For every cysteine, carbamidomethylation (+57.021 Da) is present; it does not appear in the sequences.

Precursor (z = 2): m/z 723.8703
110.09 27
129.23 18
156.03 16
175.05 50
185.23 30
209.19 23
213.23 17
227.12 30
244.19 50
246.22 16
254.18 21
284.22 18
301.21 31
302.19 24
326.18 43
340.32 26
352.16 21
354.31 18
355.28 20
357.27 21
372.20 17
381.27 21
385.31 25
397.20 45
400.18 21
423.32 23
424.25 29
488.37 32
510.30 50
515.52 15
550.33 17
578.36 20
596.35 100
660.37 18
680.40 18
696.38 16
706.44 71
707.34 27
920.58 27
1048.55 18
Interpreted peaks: 129.23 y1-H2O; 227.12 b2-NH3 or y2-NH3; 244.19 y2 or b2; 284.22 b3-NH3; 301.21 b3; 372.20 a4; 400.18 b4 or y3; 510.30 b5-H2O
Sequence: NEGVQAEVYGRPK (confidence 60%) / ENITIGIGAGQMSR (confidence 10%)

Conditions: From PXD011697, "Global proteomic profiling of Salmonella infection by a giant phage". The sample: organism: Salmonella enterica serovar Typhimurium; material: cells; medium: M9CA medium with glucose. The digestion used trypsin. Instrument for these spectra: Orbitrap Fusion Lumos. Low-resolution MS/MS; allow 0.5 m/z on fragment masses.